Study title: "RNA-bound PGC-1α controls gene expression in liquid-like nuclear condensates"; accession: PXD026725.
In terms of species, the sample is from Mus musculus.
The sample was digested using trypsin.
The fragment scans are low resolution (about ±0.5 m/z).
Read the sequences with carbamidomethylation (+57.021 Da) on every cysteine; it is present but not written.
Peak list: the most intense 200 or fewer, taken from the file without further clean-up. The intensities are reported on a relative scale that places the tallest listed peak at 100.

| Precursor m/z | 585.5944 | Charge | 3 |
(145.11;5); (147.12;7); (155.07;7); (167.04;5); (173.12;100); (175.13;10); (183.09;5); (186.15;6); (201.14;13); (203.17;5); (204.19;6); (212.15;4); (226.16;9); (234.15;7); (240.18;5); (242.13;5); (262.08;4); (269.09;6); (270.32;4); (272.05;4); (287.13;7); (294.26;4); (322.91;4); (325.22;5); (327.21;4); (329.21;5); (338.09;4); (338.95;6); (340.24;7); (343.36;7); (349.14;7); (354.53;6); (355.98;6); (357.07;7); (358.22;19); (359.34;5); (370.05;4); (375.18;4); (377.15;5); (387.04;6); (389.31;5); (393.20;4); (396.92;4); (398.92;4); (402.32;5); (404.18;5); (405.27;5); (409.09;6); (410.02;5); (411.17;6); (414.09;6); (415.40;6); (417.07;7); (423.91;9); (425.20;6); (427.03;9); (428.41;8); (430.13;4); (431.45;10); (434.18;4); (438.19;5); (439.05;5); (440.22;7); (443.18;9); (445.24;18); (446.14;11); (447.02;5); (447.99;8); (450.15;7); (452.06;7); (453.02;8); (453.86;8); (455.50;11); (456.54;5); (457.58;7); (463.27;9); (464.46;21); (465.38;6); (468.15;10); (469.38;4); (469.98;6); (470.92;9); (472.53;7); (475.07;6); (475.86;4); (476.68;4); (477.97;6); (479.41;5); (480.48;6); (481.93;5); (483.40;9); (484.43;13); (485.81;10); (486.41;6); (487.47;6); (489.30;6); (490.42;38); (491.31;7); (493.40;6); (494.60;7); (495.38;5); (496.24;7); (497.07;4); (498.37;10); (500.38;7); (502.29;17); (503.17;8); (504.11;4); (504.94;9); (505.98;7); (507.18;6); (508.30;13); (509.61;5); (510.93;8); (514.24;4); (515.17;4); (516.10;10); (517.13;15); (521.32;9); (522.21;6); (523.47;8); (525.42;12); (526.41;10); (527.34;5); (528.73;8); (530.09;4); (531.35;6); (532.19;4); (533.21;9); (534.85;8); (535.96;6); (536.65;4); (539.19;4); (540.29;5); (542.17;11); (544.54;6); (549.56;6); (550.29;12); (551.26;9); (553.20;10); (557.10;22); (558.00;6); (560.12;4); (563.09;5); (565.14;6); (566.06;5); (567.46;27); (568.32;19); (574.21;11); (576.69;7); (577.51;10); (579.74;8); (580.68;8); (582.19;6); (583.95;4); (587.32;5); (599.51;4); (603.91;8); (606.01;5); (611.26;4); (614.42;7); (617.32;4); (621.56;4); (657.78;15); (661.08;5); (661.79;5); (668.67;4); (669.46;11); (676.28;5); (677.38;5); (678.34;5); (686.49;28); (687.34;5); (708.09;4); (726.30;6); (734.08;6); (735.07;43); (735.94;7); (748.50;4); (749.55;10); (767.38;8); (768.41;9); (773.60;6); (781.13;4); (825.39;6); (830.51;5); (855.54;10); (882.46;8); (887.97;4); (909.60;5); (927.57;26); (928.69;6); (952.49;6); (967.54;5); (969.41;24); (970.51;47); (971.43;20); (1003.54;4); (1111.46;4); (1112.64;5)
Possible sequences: {"DGNPGSDGQPGRDGSPGGK": "99%"}
Mods: none
Molecular formula: C68H107N25O30
Monoisotopic mass: 1753.7616 Da
Mass error: -0.1 ppm
Backbone bonds with an ion: 13 of 18
Neutral mass: 1753.761 Da
Stretches of unproven order: D1-G2, S6-D7, G8-Q9, G11-R12, P16-G17
Marked peaks: 147.12 is y1+, 173.12 is b2+, 204.19 is y2+, 287.13 is b3+, 358.22 is y4+, 359.34 is y4+ iso1, 445.24 is y5+, 463.27 is b10++, 464.46 is y10++, 490.42 is y16+++, 502.29 is y6+, 503.17 is y6+ iso1, 557.10 is y12++, 617.32 is y7+, 657.78 is y14++, 686.49 is y15++, 735.07 is y16++, 767.38 is b17-H2O++, 830.51 is y9+, 927.57 is y10+, 928.69 is y10+ iso1, 1112.64 is y12+